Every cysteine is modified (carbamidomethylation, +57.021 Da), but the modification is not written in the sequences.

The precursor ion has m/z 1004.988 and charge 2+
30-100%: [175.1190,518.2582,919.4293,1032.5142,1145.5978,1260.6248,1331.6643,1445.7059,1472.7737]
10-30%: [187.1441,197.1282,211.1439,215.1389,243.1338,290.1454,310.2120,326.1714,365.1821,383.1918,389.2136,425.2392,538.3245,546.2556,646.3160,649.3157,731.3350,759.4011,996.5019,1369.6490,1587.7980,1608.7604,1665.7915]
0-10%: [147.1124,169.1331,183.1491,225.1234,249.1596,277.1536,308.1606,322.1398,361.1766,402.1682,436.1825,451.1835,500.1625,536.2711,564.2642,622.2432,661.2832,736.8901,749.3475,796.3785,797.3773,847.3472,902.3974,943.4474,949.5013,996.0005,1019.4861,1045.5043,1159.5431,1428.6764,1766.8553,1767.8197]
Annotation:
* 175.1190 = y1
* 215.1389 = a2
* 225.1234 = b2-H2O
* 243.1338 = b2
* 290.1454 = y2
* 322.1398 = internal-TGY
* 326.1714 = b3-H2O
* 383.1918 = b4-H2O
* 389.2136 = y3
* 436.1825 = internal-TGYN
* 518.2582 = y4
* 536.2711 = a5
* 546.2556 = b5-H2O
* 564.2642 = b5
* 646.3160 = y5
* 661.2832 = b6-NH3
* 731.3350 = b7-H2O
* 749.3475 = b7
* 759.4011 = y6
* 796.3785 = y13-NH3^2
* 847.3472 = b8-NH3
* 902.3974 = y7-NH3
* 919.4293 = y7
* 1032.5142 = y8
* 1145.5978 = y9
* 1260.6248 = y10
* 1331.6643 = y11
* 1428.6764 = y12-NH3
* 1445.7059 = y12
* 1608.7604 = y13
* 1665.7915 = y14
Candidate peptides: {"ELTGYNADLICLQEVDR": "99%"}
Mods: only the fixed ones; Intensity explained: 66%; Protein match: 2',5'-phosphodiesterase 12 (Pde12, Q3TIU4); Residues: 337-353; Organism: Mus musculus

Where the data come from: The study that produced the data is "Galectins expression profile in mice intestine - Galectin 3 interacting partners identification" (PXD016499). The material is from Mus musculus. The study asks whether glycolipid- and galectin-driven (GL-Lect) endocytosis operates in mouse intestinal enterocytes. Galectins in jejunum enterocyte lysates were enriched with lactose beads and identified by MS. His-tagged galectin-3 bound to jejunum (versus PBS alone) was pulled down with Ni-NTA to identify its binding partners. The sample: strain: C57BL/6; material: jejunum enterocytes. Digestion: trypsin. Ion dissociation was performed by HCD.